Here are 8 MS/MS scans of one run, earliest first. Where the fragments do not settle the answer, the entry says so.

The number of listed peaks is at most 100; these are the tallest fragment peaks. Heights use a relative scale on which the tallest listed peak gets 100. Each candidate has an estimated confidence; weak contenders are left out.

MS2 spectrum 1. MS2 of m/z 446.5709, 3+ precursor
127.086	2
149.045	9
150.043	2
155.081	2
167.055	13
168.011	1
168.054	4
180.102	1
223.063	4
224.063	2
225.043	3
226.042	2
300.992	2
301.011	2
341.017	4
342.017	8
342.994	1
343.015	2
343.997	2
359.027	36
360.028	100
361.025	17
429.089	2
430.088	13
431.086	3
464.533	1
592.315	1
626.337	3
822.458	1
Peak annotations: y5 (626.34); y7 +PV (822.46); y10 2+ +LM(ox)T (592.32); b2 +GP (155.08); a2 (127.09)
Candidate: GPLM(ox)TPVGK(lac)GHR (confidence 30%)

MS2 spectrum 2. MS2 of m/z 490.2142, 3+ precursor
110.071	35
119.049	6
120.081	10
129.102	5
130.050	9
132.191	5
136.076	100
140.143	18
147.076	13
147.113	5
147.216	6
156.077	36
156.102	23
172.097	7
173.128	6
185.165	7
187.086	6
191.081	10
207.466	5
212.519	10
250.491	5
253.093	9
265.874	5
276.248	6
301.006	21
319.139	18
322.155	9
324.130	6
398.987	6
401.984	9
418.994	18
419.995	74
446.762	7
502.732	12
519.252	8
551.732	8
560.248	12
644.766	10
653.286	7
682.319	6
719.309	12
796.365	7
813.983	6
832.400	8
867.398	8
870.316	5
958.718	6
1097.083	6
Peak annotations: y1 +H (156.08); y2 +Y (319.14); y3 +K(lac) (519.25); y4 +Y (682.32); y5 +N (796.37); y6 +A (867.40); y7 2+ +H (502.73); y8 2+ +D (560.25); y9 2+ +W (653.29); y8-NH3 2+ (551.73); y9-NH3 2+ (644.77); a2 (322.16); internal DH (253.09); internal DHA (324.13); imm(H) (110.07); imm(Y) (136.08)
Candidate: YWDHANYK(lac)YH (confidence 90%)

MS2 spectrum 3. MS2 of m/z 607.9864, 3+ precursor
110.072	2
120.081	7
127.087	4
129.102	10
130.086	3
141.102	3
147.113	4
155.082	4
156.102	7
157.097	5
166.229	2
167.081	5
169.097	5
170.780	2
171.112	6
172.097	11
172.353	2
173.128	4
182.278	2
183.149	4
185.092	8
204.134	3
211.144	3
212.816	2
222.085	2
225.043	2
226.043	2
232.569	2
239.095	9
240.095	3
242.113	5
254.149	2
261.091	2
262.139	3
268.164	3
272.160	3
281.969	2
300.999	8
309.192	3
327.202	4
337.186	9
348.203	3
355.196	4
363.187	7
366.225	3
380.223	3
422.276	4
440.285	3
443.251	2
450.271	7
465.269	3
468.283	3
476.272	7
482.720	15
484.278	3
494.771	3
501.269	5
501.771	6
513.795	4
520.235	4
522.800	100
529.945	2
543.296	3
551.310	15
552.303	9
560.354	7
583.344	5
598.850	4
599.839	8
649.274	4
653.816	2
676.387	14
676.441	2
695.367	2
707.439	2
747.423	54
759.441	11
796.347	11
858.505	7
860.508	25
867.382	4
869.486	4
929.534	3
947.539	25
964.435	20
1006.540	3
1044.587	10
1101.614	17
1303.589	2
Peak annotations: y1 +K (147.11); y2 +G (204.13); y5 +SND (520.24); y6 +E (649.27); y7 +F (796.35); y8 +A (867.38); y9 +P (964.44); y9 2+ (482.72); y1-H2O (129.10); y1-NH3 (130.09); imm(F) (120.08)
Candidate: K(hib)FPLGKVPAFESNDGK via the M+2 peak (confidence 35%)

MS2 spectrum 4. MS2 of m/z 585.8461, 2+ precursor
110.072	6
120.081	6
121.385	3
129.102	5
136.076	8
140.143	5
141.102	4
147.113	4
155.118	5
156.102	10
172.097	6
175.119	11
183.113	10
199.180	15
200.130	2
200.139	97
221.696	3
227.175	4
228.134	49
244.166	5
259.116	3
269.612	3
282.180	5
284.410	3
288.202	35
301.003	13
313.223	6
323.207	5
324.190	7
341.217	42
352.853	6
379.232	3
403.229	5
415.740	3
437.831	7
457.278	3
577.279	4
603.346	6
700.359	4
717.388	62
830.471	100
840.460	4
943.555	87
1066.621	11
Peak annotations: y1 +R (175.12); y2 +I (288.20); y3 +D (403.23); y4 +K(lac) (603.35); y5 +N (717.39); y6 +I (830.47); y6 2+ (415.74); y7 +L (943.56); b2 +NL (228.13); b3 +L (341.22); y5-NH3 (700.36); b3-H2O (323.21); b3-NH3 (324.19); a2 (200.14); a3 (313.22); internal LL-CO (199.18); internal LL (227.18)
Candidate: NLLINK(lac)DIR (confidence 90%)

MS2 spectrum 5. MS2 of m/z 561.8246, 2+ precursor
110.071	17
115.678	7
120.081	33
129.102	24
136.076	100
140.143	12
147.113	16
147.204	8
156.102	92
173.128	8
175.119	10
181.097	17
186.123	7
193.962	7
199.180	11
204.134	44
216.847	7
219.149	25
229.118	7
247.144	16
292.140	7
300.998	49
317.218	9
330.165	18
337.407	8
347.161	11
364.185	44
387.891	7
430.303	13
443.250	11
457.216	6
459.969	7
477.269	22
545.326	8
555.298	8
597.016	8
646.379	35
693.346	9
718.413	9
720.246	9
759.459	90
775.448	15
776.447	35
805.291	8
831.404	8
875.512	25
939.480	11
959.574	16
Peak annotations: y1 +K (147.11); y2 +G (204.13); y3 +I (317.22); y4 +I (430.30); y5 +D (545.33); y6 +T (646.38); y7 +I (759.46); y8 +K(lac) (959.57); b2 +YK(lac) (364.19); b3 +I (477.27); b5 +TD (693.35); y1-H2O (129.10); y2-H2O (186.12); b2-NH3 (347.16); internal DI (229.12); internal ITD (330.17); internal ITDI (443.25); imm(Y) (136.08)
Candidate: YK(lac)ITDIIGK (confidence 90%)

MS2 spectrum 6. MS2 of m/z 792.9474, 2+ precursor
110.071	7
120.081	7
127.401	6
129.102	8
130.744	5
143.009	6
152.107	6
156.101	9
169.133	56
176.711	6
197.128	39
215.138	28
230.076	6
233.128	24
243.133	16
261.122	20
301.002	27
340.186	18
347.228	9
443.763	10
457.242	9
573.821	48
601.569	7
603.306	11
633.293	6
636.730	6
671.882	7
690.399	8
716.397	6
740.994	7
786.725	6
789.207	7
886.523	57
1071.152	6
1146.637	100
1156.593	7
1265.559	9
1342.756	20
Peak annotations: y2 +K(lac)K (347.23); y5 +TIE (690.40); y7 +PV (886.52); y7 2+ (443.76); y9 +PY (1146.64); y9 2+ (573.82); y11 +PV (1342.76); y11 2+ (671.88); b2 +EI (243.13); b3 +P (340.19); y1-H2O (129.10); a2 (215.14); internal PV-CO (169.13); internal PV (197.13); internal PY-CO (233.13); internal PY (261.12); internal PVPY (457.24)
Candidate: EIPVPYPVTIEK(lac)K (confidence 85%)

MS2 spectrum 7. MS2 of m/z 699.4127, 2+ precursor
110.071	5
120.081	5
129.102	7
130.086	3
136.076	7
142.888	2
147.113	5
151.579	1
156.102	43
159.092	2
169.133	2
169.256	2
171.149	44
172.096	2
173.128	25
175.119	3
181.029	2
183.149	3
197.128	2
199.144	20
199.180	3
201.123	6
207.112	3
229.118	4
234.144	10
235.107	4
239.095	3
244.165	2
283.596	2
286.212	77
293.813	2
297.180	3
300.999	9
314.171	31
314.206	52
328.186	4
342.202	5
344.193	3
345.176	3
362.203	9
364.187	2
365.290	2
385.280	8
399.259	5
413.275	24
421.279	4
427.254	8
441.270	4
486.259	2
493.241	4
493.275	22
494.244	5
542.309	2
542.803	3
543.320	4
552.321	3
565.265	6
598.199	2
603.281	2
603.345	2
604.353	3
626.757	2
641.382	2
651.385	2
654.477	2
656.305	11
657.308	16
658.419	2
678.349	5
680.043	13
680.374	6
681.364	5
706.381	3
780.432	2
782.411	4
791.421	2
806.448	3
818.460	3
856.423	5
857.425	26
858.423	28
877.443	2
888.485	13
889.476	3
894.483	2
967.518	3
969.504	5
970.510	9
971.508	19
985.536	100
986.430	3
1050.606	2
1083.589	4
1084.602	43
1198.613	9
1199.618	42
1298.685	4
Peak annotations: y1 +K (147.11); y5 (565.27); y6 +L (678.35); y7 +I (791.42); y8 +P (888.49); y9 +P (985.54); y9 2+ (493.28); y10 +V (1084.60); y10 2+ (542.80); b2 +K(lac)I (314.21); b3 +V (413.28); y1-H2O (129.10); y1-NH3 (130.09); y9-H2O (967.52); b2-NH3 (297.18); a1 (173.13); a2 (286.21); a3 (385.28); internal VP-CO (169.13); internal VP (197.13); internal PPIL (421.28); internal PPILM (552.32); internal PPILME (681.36)
Candidate: K(lac)IVPPILMETGK (confidence 90%)

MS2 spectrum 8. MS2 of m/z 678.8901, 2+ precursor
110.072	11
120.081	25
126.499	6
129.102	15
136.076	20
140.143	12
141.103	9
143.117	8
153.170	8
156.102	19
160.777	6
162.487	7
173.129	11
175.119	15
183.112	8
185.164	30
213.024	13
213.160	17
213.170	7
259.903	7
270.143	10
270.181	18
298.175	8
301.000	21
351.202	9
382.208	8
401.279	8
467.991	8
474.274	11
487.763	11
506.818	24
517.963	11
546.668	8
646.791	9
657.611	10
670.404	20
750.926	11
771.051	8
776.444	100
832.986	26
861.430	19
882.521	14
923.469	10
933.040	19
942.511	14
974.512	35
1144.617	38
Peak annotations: y1 +R (175.12); y6 (861.43); y7 +L (974.51); y7 2+ (487.76); y9 +GI (1144.62); b2 +VL (213.16); b3 +G (270.18); a2 (185.16)
Candidate: VLGILK(lac)EELDR (confidence 45%); VLGILSDGDNILK (confidence 40%)
Another sequence also explains some of the peaks.

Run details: Sample origin: Frankliniella sp. BIOUG14947-G11. Sample details: material: whole insect; extract: anti-lactyllysine immunoaffinity enrichment. Digest: trypsin. Fragmentation: HCD; instrument: Q Exactive HF.